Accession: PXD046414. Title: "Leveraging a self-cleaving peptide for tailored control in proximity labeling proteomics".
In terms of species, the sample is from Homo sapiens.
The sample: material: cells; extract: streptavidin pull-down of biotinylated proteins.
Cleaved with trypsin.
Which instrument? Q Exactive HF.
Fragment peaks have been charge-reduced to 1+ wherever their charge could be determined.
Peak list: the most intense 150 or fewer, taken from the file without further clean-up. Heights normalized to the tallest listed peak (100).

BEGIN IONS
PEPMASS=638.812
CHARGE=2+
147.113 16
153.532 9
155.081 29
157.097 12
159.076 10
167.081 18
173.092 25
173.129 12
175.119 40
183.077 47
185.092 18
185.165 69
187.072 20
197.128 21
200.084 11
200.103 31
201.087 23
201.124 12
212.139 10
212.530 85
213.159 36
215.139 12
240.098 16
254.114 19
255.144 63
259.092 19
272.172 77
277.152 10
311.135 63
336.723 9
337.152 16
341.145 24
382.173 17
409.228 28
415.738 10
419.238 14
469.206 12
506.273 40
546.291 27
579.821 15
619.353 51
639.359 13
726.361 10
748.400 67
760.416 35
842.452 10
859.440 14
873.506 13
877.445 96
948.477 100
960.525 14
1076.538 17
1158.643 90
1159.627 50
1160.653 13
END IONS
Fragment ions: a2 = 173.092, int. LS-CO = 173.129, y1 = 175.119, b2-H2O = 183.077, int. AQ = 200.103, b2 = 201.087, int. LS = 201.124, y2-NH3 = 255.144, int. EE = 259.092, y2 = 272.172, b3-H2O = 311.135, b4-H2O = 382.173, y3 = 419.238, y4 = 506.273, y5 = 619.353, y6 = 748.400, y7-H2O = 859.440, y7 = 877.445, y8 = 948.477, y9 = 1076.538
Shortlist: {"EAQAEELSFPR": "near certain"}
Formula: C55H85N15O20; Monoisotopic mass: 1275.6095 Da; Cleavages seen: 9 of 10; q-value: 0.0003; Organism: Homo sapiens; Measured neutral mass: 1275.609 Da; Specificity: one end was not made by the enzyme